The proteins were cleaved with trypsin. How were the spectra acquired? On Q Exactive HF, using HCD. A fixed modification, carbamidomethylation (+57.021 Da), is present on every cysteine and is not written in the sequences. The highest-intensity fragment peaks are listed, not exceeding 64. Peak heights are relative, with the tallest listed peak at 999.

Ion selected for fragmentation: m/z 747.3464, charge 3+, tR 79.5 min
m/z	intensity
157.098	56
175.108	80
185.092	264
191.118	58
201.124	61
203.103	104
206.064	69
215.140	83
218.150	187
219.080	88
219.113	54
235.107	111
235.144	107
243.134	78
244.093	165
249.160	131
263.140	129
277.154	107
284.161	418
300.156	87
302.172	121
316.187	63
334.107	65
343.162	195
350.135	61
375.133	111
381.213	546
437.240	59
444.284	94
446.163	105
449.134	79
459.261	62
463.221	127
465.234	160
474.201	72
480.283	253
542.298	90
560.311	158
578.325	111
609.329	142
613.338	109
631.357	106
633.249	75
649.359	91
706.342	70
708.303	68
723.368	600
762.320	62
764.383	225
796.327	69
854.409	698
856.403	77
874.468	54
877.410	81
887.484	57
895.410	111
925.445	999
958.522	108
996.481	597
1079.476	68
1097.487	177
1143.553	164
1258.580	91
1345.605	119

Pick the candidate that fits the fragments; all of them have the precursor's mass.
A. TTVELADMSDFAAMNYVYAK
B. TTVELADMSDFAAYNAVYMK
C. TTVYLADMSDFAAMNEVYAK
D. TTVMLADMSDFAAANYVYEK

C.

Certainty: 0.99
Matched peaks: {"175.108": "a2", "185.092": "b2-H2O", "191.118": "internal FA-CO", "201.124": "y2-NH3", "203.103": "b2", "218.150": "y2", "219.080": "internal MS", "219.113": "internal FA", "235.107": "internal YA", "235.144": "internal VY-CO", "244.093": "internal NE", "249.160": "internal YL-CO", "263.140": "internal VY", "277.154": "internal YL", "284.161": "b3-H2O", "300.156": "internal LAD", "302.172": "b3", "334.107": "internal DMS", "343.162": "internal NEV", "350.135": "internal SDF", "375.133": "internal MNE", "381.213": "y3", "437.240": "a4", "449.134": "internal DMSD", "463.221": "y8^2+", "465.234": "b4", "474.201": "internal MNEV", "480.283": "y4", "560.311": "b5-H2O", "578.325": "b5", "609.329": "y5", "649.359": "b6", "706.342": "y6-NH3", "723.368": "y6", "764.383": "b7", "854.409": "y7", "877.410": "b8-H2O", "925.445": "y8", "996.481": "y9", "1079.476": "b10-H2O", "1097.487": "b10", "1143.553": "y10", "1258.580": "y11", "1345.605": "y12"}